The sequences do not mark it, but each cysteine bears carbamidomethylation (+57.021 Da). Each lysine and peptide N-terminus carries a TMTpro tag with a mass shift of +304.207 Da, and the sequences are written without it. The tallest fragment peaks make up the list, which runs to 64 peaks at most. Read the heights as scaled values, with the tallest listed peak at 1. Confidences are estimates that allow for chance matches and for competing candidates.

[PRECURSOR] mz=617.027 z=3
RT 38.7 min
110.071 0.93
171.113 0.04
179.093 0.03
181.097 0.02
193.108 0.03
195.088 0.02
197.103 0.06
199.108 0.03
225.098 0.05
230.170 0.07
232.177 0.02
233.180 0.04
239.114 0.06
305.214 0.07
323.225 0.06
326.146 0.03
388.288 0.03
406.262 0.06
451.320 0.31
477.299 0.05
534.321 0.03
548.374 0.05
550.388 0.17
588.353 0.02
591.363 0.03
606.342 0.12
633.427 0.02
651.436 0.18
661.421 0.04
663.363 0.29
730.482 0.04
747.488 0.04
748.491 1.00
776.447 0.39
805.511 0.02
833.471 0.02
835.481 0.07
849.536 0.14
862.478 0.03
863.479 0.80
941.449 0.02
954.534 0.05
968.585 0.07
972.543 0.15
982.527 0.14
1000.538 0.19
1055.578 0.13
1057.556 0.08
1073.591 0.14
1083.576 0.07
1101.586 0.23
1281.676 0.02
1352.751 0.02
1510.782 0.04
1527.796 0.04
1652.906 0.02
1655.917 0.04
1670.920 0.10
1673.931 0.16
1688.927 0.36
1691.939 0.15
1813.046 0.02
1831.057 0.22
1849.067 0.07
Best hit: TAEGLSHTPTVK [99%]
Mods: only the fixed ones
Chemical formula: C69[13C]14H139N17[15N]4O25
Explained intensity: 75%
Backbone bonds with an ion: 11 of 11
Protein: E3 ubiquitin-protein ligase pellino homolog (Peli1, A6JQ36)
Residues: 255-266
Taxon: Rattus norvegicus
Observed mass: 1848.059 Da
Residues the ladder does not order: none
Peak labels:
110.071 0.93 H immonium
171.113 0.04 internal GL
179.093 0.03 unknown
181.097 0.02 internal TP-H2O
193.108 0.03 unknown
195.088 0.02 unknown
197.103 0.06 internal SH-CO
199.108 0.03 internal TP
225.098 0.05 internal SH
230.170 0.07 unknown
232.177 0.02 unknown
233.180 0.04 unknown
239.114 0.06 internal HT
305.214 0.07 whole tag
323.225 0.06 unknown
326.146 0.03 internal SHT
388.288 0.03 unknown
406.262 0.06 b(1)
451.320 0.31 y(1)
477.299 0.05 b(2)
534.321 0.03 unknown
548.374 0.05 unknown
550.388 0.17 y(2)
588.353 0.02 unknown
591.363 0.03 unknown
606.342 0.12 b(3)
633.427 0.02 y(3)-H2O
651.436 0.18 y(3)
661.421 0.04 unknown
663.363 0.29 b(4)
730.482 0.04 y(4)-H2O
747.488 0.04 unknown
748.491 1.00 y(4)
776.447 0.39 b(5)
805.511 0.02 unknown
833.471 0.02 unknown
835.481 0.07 a(6)
849.536 0.14 y(5)
862.478 0.03 unknown
863.479 0.80 b(6)
941.449 0.02 unknown
954.534 0.05 unknown
968.585 0.07 y(6)-H2O
972.543 0.15 a(7)
982.527 0.14 b(7)-H2O
1000.538 0.19 b(7)
1055.578 0.13 unknown
1057.556 0.08 unknown
1073.591 0.14 a(8)
1083.576 0.07 b(8)-H2O
1101.586 0.23 b(8)
1281.676 0.02 b(10)-H2O
1352.751 0.02 unknown
1510.782 0.04 unknown
1527.796 0.04 unknown
1652.906 0.02 unknown
1655.917 0.04 unknown
1670.920 0.10 unknown
1673.931 0.16 unknown
1688.927 0.36 unknown
1691.939 0.15 unknown
1813.046 0.02 unknown
1831.057 0.22 unknown
1849.067 0.07 prec

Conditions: The sample was obtained from Rattus norvegicus. Enzyme: trypsin. MS instrument: Q Exactive HF.